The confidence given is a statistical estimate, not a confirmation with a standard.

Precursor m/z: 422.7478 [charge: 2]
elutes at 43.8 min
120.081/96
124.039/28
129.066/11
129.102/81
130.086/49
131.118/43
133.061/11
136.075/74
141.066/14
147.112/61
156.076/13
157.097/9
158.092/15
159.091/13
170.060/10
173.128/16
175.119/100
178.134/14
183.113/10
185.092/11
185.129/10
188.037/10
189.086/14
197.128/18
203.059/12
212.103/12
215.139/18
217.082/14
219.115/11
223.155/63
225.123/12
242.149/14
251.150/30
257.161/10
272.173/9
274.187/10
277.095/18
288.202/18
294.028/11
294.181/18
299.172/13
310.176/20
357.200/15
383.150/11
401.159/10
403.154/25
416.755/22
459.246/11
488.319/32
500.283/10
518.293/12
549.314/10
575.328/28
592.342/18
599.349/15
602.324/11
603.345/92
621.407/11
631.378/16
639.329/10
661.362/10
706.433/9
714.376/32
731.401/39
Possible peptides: {"LQEVSLR": "low, 50%", "IQESVLR": "very low, 10%"}
Explained peaks under the best match: y1-NH3 = 158.092, y1 = 175.119, b2-NH3 = 225.123, b2 = 242.149, y2 = 288.202, y6-H2O^2 = 357.200, y5 = 603.345, y6-NH3 = 714.376, y6 = 731.401

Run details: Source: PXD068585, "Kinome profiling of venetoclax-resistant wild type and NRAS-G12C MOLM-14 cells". Sample species: Homo sapiens. The sample: strain: MOLM-14; material: cells; genotype: NRAS G12C; extract: multiplexed kinase inhibitor bead enrichment. The digesting enzyme was trypsin. Precursors were fragmented using HCD; instrument: Q Exactive HF.